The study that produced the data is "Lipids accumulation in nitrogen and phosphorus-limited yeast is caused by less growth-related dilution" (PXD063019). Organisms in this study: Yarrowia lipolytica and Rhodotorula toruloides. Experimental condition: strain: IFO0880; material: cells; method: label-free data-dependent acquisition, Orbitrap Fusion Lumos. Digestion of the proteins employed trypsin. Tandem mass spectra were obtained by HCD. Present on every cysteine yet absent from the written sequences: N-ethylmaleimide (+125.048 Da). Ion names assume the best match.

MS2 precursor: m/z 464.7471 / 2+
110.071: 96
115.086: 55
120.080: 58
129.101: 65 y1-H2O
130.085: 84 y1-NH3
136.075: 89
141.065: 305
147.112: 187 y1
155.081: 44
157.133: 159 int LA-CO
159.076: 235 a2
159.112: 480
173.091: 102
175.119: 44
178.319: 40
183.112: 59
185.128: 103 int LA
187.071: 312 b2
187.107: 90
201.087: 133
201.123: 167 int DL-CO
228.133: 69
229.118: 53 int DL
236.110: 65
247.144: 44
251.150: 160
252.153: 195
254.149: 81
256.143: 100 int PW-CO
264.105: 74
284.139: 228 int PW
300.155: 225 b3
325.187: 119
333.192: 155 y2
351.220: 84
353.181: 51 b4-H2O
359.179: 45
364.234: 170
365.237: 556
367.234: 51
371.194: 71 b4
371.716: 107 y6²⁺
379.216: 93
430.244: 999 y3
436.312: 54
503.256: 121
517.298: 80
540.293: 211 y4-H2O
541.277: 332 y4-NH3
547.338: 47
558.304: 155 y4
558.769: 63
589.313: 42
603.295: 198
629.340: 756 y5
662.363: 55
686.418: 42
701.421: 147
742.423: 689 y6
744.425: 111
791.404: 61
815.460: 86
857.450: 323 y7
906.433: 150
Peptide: ADLAQPWK
Probability: 99%
Modifications: none; Precursor error: -1.9 ppm; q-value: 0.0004; Precursor neutral mass: 927.480 Da